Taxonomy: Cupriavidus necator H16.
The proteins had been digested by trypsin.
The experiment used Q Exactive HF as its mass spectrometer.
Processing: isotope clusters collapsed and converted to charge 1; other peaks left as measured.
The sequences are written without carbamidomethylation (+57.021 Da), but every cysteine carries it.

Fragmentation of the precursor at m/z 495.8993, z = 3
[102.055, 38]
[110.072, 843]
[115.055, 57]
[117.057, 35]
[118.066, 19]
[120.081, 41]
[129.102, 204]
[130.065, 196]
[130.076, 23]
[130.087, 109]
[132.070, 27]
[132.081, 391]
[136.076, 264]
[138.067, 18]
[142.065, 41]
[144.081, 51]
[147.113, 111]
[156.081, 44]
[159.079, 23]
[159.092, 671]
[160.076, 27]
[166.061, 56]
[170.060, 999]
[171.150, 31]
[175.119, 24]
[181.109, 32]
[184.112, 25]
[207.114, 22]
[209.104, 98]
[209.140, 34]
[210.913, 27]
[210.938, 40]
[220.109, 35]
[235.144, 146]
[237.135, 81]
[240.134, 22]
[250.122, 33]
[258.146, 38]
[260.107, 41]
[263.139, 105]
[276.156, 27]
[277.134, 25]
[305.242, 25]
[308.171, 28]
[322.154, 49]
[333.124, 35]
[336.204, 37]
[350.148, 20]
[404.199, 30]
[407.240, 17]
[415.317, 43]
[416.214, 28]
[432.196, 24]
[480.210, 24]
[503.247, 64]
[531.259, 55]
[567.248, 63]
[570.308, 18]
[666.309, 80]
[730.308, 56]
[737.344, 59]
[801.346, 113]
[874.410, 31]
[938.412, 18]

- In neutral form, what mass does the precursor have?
  It comes to 1484.676 Da, via (m/z − 1.00728) × 3.

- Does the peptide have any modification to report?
  Yes. Modification(s): oxidation on M10.

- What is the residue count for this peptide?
  It contains 12 residues.

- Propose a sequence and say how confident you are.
  1) WYVVHAYSGM(ox)EK (prob. 99%)

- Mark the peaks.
  147.113 is y1 +K; 276.156 is y2 +E; 480.210 is y4 +GM(ox); 567.248 is y5 +S; 730.308 is y6 +Y; 801.346 is y7 +A; 938.412 is y8 +H; 350.148 is b2 +WY; 129.102 is y1-H2O; 130.087 is y1-NH3; 258.146 is y2-H2O; 416.214 is y4-CH4SO; 503.247 is y5-CH4SO; 666.309 is y6-CH4SO; 737.344 is y7-CH4SO; 874.410 is y8-CH4SO; 322.154 is a2; 308.171 is VHA internal; 336.204 is VVH internal; 407.240 is VVHA internal; 102.055 is E immonium; 110.072 is H immonium; 136.076 is Y immonium; 159.092 is W immonium

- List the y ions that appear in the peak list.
  y1, y2, y4, y5, y6, y7 and y8.